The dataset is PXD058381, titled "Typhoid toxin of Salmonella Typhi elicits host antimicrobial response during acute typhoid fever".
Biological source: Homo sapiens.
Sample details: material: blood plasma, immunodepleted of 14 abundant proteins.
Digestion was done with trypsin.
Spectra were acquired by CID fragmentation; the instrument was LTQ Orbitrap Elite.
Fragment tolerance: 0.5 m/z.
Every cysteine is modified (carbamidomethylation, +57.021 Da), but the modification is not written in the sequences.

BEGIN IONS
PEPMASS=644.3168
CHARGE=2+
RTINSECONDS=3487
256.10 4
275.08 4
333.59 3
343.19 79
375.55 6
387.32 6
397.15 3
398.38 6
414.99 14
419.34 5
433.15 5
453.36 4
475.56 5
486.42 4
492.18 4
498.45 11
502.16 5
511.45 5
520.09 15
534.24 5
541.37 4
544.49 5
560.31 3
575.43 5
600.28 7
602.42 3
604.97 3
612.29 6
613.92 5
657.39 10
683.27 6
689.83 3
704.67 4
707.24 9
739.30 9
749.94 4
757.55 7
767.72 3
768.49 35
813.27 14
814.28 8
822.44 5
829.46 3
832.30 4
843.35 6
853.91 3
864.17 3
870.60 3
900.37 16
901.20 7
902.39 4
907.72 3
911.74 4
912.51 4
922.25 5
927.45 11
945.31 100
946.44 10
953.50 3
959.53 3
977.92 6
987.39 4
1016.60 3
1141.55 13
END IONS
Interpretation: [Formyl]-EMSGSPASGIPVK (high)
Modified residues: formylation on the N-terminus
Elemental formula: C54H90N14O20S
Theoretical neutral mass: 1286.6177 Da
Precursor error: +1.1 ppm
Observed mass: 1286.619 Da
Marked peaks: y(3) = 343.19 | y(6) = 600.28 | y(8) = 768.49 | b(4) = 433.15 | b(5) = 520.09 | b(9) = 832.30 | b(10) = 945.31 | b(12) = 1141.55 | b(4)-18 = 414.99 | b(5)-18 = 502.16 | b(10)-18 = 927.45 | a(5) = 492.18 | b(10) isotope = 946.44